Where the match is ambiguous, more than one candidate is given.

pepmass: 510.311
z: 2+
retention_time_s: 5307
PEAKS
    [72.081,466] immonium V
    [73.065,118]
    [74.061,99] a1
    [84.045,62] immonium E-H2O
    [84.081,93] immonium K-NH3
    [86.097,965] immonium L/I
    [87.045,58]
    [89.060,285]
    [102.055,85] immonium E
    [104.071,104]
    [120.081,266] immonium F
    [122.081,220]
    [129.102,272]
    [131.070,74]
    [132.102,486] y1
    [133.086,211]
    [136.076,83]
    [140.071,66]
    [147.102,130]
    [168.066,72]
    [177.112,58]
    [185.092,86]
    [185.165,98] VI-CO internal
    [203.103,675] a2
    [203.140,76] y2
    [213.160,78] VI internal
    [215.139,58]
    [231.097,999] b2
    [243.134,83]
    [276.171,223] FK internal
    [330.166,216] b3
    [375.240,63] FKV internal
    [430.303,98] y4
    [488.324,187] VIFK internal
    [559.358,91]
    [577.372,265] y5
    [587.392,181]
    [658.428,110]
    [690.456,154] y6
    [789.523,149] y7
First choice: TEVIFKVAL
Confidence in the match: 0.99
Molecular formula: C49H82N10O13 | Cleavages seen: 6 of 8 | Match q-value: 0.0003 | Neutral mass: 1018.607 Da | Order not fixed by the main ion series: T1-E2, K6-V7

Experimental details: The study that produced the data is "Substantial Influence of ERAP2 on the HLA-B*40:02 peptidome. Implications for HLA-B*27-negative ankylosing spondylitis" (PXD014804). Organism(s): Homo sapiens. Digestion enzyme: none used. MS/MS on Q Exactive, fragmentation by HCD.